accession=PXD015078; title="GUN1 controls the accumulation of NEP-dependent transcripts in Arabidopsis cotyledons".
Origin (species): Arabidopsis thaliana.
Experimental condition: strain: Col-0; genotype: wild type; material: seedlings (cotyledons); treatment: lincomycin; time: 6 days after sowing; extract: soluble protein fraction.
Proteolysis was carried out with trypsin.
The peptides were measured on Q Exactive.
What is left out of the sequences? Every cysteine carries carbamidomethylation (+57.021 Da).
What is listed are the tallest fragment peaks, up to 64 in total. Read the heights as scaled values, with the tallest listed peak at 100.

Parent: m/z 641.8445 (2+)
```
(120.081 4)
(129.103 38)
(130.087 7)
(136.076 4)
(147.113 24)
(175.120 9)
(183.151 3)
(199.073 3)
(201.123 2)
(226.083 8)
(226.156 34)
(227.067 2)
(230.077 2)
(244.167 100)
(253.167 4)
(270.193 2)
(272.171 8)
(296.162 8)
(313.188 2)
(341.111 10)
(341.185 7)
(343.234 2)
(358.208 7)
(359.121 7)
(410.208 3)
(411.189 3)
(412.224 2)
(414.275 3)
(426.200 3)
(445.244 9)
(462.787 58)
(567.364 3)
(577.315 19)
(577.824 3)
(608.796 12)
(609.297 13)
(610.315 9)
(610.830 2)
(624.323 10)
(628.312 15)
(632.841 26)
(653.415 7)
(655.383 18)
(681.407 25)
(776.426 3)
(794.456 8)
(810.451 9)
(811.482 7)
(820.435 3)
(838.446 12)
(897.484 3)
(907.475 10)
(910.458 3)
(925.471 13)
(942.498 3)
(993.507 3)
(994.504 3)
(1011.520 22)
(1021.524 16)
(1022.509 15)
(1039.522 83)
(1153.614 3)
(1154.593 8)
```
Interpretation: ENDIRPISNPK, 99%
Chemical formula: C54H91N17O19
Theoretical neutral mass: 1281.6677 Da
Intensity explained: 79%
Backbone bonds with an ion: 8 of 10
Fragment ions: 147.113 y1+ | 244.167 y2+ | 358.208 y3+ | 445.244 y4+ | 655.383 y6+ | 811.482 y7+ | 462.787 y8++ | 1153.614 y10+ | 577.315 y10++ | 359.121 b3+ | 628.312 b5+ | 838.446 b7+ | 925.471 b8+ | 1039.522 b9+ | 129.103 y1-H2O+ | 130.087 y1-NH3+ | 226.156 y2-H2O+ | 341.185 y3-NH3+ | 794.456 y7-NH3+ | 226.083 b2-H2O+ | 227.067 b2-NH3+ | 341.111 b3-H2O+ | 820.435 b7-H2O+ | 907.475 b8-H2O+ | 1021.524 b9-H2O+ | 1022.509 b9-NH3+ | 810.451 a7+ | 897.484 a8+ | 1011.520 a9+ | 632.841 precursor-H2O++ | 201.123 internal IS | 230.077 internal ND | 270.193 internal IR | 412.224 internal PISN